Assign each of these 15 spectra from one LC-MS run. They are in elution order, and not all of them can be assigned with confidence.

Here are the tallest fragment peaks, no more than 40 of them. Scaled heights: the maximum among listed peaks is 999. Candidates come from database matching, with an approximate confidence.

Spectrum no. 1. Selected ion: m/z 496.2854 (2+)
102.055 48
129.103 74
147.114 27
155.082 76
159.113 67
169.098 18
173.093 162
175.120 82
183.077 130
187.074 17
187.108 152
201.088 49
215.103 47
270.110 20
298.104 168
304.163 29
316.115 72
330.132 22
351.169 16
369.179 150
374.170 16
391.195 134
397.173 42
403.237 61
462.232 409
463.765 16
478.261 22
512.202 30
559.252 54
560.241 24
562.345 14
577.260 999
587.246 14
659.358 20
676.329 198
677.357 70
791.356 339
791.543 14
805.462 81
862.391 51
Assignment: SVKDMVGKK
Confidence: 0.90
Intensity explained: 13%
Neutral mass: 990.556 Da
Residues whose order the peaks leave open: S1-V2, K3-D4, M5-K8
Fragment assignments:
y1-H2O: 129.103
y1: 147.114
a2: 159.113
b2-H2O: 169.098
b2: 187.108
y7^2: 403.237
y5: 562.345
y6-H2O: 659.358
y7: 805.462
Likely also present: EADVDASER, 2+, precursor 496.22. Ions: y1 175.120, b2 201.088, y2 304.163, b3 316.115, y3 391.195, y4 462.232, y5 577.260, y6 676.329, y7 791.356, y8 862.391

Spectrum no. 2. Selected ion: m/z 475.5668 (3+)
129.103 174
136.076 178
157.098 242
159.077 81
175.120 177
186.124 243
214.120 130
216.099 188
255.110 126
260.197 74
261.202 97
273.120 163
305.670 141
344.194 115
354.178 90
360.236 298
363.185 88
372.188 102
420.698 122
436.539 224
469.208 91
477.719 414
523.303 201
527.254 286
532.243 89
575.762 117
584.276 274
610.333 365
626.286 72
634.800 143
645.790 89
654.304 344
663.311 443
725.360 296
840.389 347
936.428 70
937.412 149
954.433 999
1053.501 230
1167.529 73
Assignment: VGTNVNDDSYGKR
Confidence: 0.99
Intensity explained: 92%
Neutral mass: 1423.679 Da
Residues whose order the peaks leave open: G11-K12
Fragment assignments:
a2: 129.103
immonium Y: 136.076
b2: 157.098
int GT: 159.077
y1: 175.120
int GK: 186.124
int NV: 214.120
int TN: 216.099
int GTN-H2O: 255.110
int GTN: 273.120
y5^2: 305.670
a4: 344.194
b4-H2O: 354.178
y3: 360.236
y6^2: 363.185
b4: 372.188
y7^2: 420.698
y8-NH3^2: 469.208
y8^2: 477.719
y4: 523.303
y9^2: 527.254
y10-NH3^2: 575.762
y10^2: 584.276
y5: 610.333
y11-NH3^2: 626.286
y11^2: 634.800
y12-H2O^2: 654.304
y12^2: 663.311
y6: 725.360
y7: 840.389
y8-H2O: 936.428
y8-NH3: 937.412
y8: 954.433
y9: 1053.501

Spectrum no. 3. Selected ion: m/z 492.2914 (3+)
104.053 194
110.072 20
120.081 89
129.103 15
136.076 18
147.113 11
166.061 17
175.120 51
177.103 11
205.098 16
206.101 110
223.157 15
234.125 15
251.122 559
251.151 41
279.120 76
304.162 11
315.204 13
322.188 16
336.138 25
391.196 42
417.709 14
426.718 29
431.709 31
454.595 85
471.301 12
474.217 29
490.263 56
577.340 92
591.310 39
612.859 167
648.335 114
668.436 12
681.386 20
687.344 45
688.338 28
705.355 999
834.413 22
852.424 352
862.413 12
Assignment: LHAPDRVTTPLVR
Confidence: 0.90
Intensity explained: 15%
Neutral mass: 1473.852 Da
Residues whose order the peaks leave open: P4-D5, R6-V12
Fragment assignments:
immonium H: 110.072
y1: 175.120
a2: 223.157
b2: 251.151
b3: 322.188
y12^3: 454.595
y8^2: 471.301
y10^2: 577.340
y11^2: 612.859
y12^2: 681.386
Likely also present: MFGGTVSER, 2+, precursor 492.24. Ions: b2 279.120, y2 304.162, b3 336.138, y3 391.196, y4 490.263, y5 591.310, y6 648.335, y7 705.355, y8 852.424

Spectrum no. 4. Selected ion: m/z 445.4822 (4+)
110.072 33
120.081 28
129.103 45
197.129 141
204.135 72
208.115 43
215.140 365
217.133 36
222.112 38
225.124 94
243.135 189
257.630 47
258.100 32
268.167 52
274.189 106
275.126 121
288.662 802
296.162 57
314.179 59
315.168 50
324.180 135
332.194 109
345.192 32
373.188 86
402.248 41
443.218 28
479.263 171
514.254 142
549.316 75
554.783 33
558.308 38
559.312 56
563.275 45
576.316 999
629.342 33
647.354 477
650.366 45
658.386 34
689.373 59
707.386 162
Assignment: DKPNQAQAMHVIGDVR
Confidence: 0.60
Neutral mass: 1777.900 Da
Fragment assignments:
immonium H: 110.072
y2: 274.189
y10-NH3^2: 554.783
y5: 559.312
y6: 658.386
Likely also present: ELAPFQGK, 2+, precursor 445.25. Ions: y2 204.135, b2 243.135, y3 332.194, y4 479.263, y5 576.316, y6 647.354

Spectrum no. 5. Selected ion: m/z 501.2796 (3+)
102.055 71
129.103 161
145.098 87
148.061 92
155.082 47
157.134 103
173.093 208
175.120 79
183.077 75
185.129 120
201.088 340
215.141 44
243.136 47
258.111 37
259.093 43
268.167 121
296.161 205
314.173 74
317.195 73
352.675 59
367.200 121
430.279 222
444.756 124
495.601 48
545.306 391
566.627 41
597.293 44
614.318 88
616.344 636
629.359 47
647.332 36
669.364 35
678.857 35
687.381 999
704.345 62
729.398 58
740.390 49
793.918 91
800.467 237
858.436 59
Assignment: not identified
Neutral mass: 1500.817 Da
Several fragments fit a peptide of similar m/z: EAIAADLAAR, 2+, precursor 500.78. Ions: y1 175.120, b2 201.088, b3 314.173, y3 317.195, y4 430.279, y5 545.306, y6 616.344, y7 687.381, y8 800.467

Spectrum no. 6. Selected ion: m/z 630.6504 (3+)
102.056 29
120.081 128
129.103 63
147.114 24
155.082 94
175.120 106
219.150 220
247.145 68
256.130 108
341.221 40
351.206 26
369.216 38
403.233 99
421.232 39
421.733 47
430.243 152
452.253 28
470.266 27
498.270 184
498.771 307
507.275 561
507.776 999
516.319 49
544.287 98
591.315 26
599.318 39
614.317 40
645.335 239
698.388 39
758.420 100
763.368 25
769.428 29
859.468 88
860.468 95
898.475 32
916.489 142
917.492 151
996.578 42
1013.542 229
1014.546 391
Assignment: RAIEEVAEETGNPEFAK
Confidence: 0.90
Intensity explained: 9%
Neutral mass: 1888.929 Da
Residues whose order the peaks leave open: R1-E4, E9-N12, P13-E14, F15-A16
Fragment assignments:
immonium E: 102.056
immonium F: 120.081
y1-H2O: 129.103
y1: 147.114
b4: 470.266
y5: 591.315
b5: 599.318
b6: 698.388
b14^2: 763.368
b7: 769.428
b8: 898.475
Likely also present: FVPGTLTNPSAR, 2+, precursor 630.35. Ions: y1 175.120, b2 247.145, y4 430.243, y5 544.287, y6 645.335, y7 758.420, y8 859.468, y9 916.489, y10 1013.542

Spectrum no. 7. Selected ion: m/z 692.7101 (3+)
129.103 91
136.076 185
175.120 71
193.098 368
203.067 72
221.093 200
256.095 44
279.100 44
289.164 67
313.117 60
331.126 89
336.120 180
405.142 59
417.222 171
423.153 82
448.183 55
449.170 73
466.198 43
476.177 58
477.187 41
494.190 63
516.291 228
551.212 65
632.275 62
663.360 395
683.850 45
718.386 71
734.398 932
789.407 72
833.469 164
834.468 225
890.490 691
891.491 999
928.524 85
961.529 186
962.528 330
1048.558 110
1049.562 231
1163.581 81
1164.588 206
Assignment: VKGTLHWVSAAHAVESEVR
Confidence: 0.60
Neutral mass: 2075.108 Da
Fragment assignments:
y1: 175.120
y6: 718.386
y7: 789.407
Likely also present: GYDSAGVAFVQNR, 2+, precursor 692.34. Ions: b2 221.093, y2 289.164, b3 336.120, y3 417.222, b4 423.153, b5 494.190, y4 516.291, b6 551.212, y5 663.360, y6 734.398, y7 833.469, y8 890.490, y10 1048.558, y11 1163.581

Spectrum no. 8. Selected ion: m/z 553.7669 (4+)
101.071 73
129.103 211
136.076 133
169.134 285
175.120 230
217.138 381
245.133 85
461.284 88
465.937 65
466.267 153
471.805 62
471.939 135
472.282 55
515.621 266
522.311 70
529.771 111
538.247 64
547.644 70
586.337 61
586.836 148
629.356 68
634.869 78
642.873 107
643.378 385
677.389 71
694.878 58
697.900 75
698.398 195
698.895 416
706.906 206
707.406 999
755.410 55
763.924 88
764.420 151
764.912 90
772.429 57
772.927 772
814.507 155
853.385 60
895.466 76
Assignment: MRYSISDTAEYGDYVTGKR
Confidence: 0.90
Intensity explained: 11%
Neutral mass: 2211.038 Da
Residues whose order the peaks leave open: M1-S4, I5-D7, T8-E10, G12-V15, T16-K18
Fragment assignments:
immonium Y: 136.076
y1: 175.120
y4: 461.284
y9^2: 529.771
b4: 538.247
b7: 853.385
y8: 895.466

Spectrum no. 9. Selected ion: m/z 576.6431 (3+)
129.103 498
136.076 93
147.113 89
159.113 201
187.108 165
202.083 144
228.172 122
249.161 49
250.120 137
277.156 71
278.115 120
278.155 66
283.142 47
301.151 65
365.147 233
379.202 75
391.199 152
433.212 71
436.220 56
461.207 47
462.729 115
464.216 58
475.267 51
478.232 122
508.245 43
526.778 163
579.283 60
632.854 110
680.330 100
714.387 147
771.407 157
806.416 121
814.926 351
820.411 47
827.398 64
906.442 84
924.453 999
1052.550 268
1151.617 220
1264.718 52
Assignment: VSNYIVKPFTAETMK
Confidence: 0.99
Intensity explained: 95%
Neutral mass: 1726.907 Da
Residues whose order the peaks leave open: none
Fragment assignments:
y1-H2O: 129.103
immonium Y: 136.076
y1: 147.113
a2: 159.113
b2: 187.108
int SN: 202.083
int VK: 228.172
int YI-CO: 249.161
int NY-CO: 250.120
int YI: 277.156
int NY: 278.115
y2: 278.155
b3-H2O: 283.142
b3: 301.151
int SNY: 365.147
y3: 379.202
int NYI: 391.199
a4: 436.220
y8^2: 462.729
b4: 464.216
int SNYI: 478.232
y4: 508.245
y9^2: 526.778
y5: 579.283
y11^2: 632.854
y6: 680.330
y12^2: 714.387
y13^2: 771.407
y14-NH3^2: 806.416
y14^2: 814.926
y7: 827.398
y8-H2O: 906.442
y8: 924.453
y9: 1052.550
y10: 1151.617

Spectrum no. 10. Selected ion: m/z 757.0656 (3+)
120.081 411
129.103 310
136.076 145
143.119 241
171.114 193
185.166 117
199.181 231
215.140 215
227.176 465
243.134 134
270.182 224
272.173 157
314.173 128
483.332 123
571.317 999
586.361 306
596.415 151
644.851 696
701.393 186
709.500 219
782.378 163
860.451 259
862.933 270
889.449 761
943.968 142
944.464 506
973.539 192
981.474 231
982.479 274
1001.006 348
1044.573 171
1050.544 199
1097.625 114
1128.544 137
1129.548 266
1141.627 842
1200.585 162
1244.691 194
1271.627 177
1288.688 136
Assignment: GIVLYFDMEKKDEGLAVWR
Confidence: 0.60
Neutral mass: 2268.175 Da
Fragment assignments:
immonium F: 120.081
immonium Y: 136.076
a2: 143.119
b2: 171.114
b3: 270.182
y15^2: 943.968
Likely also present: LLFPAINVNDAVTK, 2+, precursor 757.94. Ions: b2 227.176, y8 860.451, y10 1044.573, y11 1141.627, y12 1288.688

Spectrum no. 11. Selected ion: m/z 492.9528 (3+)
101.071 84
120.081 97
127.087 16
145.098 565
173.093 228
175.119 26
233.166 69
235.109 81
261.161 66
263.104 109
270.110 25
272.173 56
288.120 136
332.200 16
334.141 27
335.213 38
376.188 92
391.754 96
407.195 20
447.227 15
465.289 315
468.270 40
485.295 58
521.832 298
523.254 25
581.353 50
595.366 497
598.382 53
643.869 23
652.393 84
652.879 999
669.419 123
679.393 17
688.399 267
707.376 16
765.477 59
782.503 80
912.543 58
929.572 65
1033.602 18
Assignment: TADFLFLAIGRPR
Confidence: 0.99
Intensity explained: 97%
Neutral mass: 1475.837 Da
Residues whose order the peaks leave open: G10-R11
Fragment assignments:
immonium F: 120.081
a2: 145.098
b2: 173.093
y1: 175.119
int FL-CO: 233.166
int DF-CO: 235.109
int FL: 261.161
int DF: 263.104
b3-H2O: 270.110
y2: 272.173
b3: 288.120
int FLA: 332.200
int ADF: 334.141
y6^2: 335.213
int DFL: 376.188
y7^2: 391.754
int ADFL: 447.227
y8^2: 465.289
y4-NH3: 468.270
y4: 485.295
y9^2: 521.832
int DFLF: 523.254
y5-NH3: 581.353
y10^2: 595.366
y5: 598.382
y11-H2O^2: 643.869
y6-NH3: 652.393
y11^2: 652.879
y6: 669.419
y12-H2O^2: 679.393
y12^2: 688.399
y7-NH3: 765.477
y7: 782.503
y8-NH3: 912.543
y8: 929.572

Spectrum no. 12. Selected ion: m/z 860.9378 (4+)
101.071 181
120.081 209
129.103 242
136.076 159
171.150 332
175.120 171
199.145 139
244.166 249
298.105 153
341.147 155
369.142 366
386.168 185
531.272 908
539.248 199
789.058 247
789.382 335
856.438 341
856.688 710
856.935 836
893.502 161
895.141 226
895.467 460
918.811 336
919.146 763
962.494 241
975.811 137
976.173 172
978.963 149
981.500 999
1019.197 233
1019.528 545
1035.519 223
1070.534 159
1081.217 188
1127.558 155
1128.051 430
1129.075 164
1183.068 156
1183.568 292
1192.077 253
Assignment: QADALGMATANDLIGPVRDILEDHGIRYMER
Confidence: 0.90
Intensity explained: 62%
Neutral mass: 3439.722 Da
Residues whose order the peaks leave open: Q1-A2, D3-A4, T9-D23, H24-E30
Fragment assignments:
a1: 101.071
immonium Y: 136.076
y1: 175.120
b3-NH3: 298.105
b4-NH3: 369.142
b4: 386.168
y8^2: 531.272
b6-NH3: 539.248
precursor-H2O^4: 856.438
precursor-NH3^4: 856.688
precursor-NH3^4 13C: 856.935
y23^3: 895.141
y24^3: 918.811
y24^3 13C: 919.146
y25^3: 962.494
y26^3: 981.500
y27^3: 1019.197
y17-H2O^2: 1019.528
y29^3: 1081.217

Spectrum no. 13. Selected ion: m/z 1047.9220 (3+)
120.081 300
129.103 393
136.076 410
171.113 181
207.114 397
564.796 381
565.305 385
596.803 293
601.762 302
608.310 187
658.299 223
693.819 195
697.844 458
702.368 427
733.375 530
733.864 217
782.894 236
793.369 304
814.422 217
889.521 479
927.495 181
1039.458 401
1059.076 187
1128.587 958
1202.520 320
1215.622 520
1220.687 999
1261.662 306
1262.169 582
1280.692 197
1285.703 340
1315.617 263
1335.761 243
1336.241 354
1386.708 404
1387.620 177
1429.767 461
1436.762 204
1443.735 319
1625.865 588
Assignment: IGISTTEPIIYLSKPVGSTASVISELYFR
Confidence: 0.90
Intensity explained: 30%
Neutral mass: 3140.744 Da
Residues whose order the peaks leave open: I1-G2, S4-E7, P8-I10, Y11-K14, P15-S18, T19-V22, S24-R29
Fragment assignments:
immonium F: 120.081
immonium Y: 136.076
b2: 171.113
b7: 702.368
y6: 814.422
y7: 927.495
y19^2: 1059.076
y22^2: 1220.687
y11: 1285.703
y26^2: 1429.767
y15: 1625.865
Likely also present: AGRYEEAFDYLAQALDLSPESIHLYNR, 3+, precursor 1047.85. Ions: b9 1039.458, y9 1128.587, b10 1202.520, y10 1215.622, y12 1443.735

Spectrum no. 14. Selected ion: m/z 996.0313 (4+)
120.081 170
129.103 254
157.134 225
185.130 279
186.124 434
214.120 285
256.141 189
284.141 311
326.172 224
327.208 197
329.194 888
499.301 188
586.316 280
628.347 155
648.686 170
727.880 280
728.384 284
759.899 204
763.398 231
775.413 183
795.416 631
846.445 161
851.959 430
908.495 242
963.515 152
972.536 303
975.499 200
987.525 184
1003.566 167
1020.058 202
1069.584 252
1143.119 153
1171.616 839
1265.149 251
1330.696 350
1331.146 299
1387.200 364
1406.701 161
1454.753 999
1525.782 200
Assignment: LAASLEAVSEHPLAEAILAGAAEAGIAPWPVEAFEAVPGR
Confidence: 0.90
Intensity explained: 66%
Neutral mass: 3980.096 Da
Residues whose order the peaks leave open: L1-A2, A3-E15, A19-G20, A21-I26, P28-W29, P30-V31, A36-V37, P38-R40
Fragment assignments:
immonium F: 120.081
a2: 157.134
b2: 185.130
int PW: 284.141
int PVE: 326.172
y3: 329.194
y5: 499.301
y11^2: 586.316
y6: 628.347
y13^2: 727.880
y13^2 13C: 728.384
b15^2: 759.899
y14^2: 763.398
y7: 775.413
b16^2: 795.416
y8: 846.445
b17^2: 851.959
b18^2: 908.495
b20^2: 972.536
y9: 975.499
y11: 1171.616
y13: 1454.753
y14: 1525.782

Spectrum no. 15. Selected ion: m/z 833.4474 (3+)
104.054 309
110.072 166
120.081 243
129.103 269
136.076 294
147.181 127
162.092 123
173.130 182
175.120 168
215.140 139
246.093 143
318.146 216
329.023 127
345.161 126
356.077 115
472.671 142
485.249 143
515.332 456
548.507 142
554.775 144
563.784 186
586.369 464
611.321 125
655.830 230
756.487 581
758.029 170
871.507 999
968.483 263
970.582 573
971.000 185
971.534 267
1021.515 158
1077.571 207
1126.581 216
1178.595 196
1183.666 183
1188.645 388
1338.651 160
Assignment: YTAEFATLAASLASMVDGLAGLVAR
Confidence: 0.90
Intensity explained: 56%
Neutral mass: 2497.320 Da
Residues whose order the peaks leave open: Y1-A9, A10-A13, S14-M15, G18-L19, G21-A24
Fragment assignments:
immonium M: 104.054
immonium F: 120.081
immonium Y: 136.076
y1: 175.120
int TL: 215.140
b3-H2O: 318.146
y5: 515.332
y6: 586.369
y8: 756.487
y9: 871.507
b9: 968.483
y10: 970.582
b10-H2O: 1021.515
y12: 1188.645

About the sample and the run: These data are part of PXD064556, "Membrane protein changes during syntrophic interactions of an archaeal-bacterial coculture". Species in the dataset: Nitratidesulfovibrio vulgaris str. Hildenborough and Methanococcus maripaludis S2. Sample details: material: whole cells; medium: CCMA medium, anaerobic, 37 °C; time: stationary phase. Digestion of the proteins employed trypsin. Tandem mass spectra were obtained on Orbitrap Exploris 480 by means of HCD fragmentation.